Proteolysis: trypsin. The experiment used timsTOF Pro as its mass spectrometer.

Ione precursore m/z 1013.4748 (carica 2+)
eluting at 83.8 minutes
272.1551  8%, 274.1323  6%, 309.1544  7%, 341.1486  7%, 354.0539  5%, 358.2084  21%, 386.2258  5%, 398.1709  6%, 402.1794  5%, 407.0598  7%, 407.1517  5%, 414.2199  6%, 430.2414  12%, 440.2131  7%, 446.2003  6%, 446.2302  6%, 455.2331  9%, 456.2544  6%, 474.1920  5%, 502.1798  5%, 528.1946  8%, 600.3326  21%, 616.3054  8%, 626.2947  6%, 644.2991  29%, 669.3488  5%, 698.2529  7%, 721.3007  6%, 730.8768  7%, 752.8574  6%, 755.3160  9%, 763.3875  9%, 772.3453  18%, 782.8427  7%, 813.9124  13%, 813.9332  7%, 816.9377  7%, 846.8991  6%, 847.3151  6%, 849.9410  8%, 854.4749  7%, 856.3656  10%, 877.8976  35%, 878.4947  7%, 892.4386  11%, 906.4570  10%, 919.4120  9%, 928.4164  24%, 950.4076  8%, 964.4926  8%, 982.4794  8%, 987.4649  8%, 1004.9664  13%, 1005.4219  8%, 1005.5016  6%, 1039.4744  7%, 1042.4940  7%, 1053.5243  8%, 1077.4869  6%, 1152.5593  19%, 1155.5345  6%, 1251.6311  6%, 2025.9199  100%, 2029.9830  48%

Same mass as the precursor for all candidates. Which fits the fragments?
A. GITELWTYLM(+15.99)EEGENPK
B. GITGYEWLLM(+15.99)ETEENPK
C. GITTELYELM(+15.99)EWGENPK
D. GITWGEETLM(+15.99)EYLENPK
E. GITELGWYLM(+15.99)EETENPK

Candidate D. Matched b and y ions by option: 5 for A, 5 for B, 4 for C, 11 for D and 4 for E.

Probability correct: 99%
Marked peaks:
ion	m/z
y3	358.21
y5	600.33
y6	763.39
y7	892.44
y8	1039.47
y9	1152.56
y14++	877.90
y15++	928.42
b3	272.16
b6	644.30
b9	987.46
y15-H2O++	919.41
b6-H2O	626.29
a6	616.31
parent-NH3++	1004.97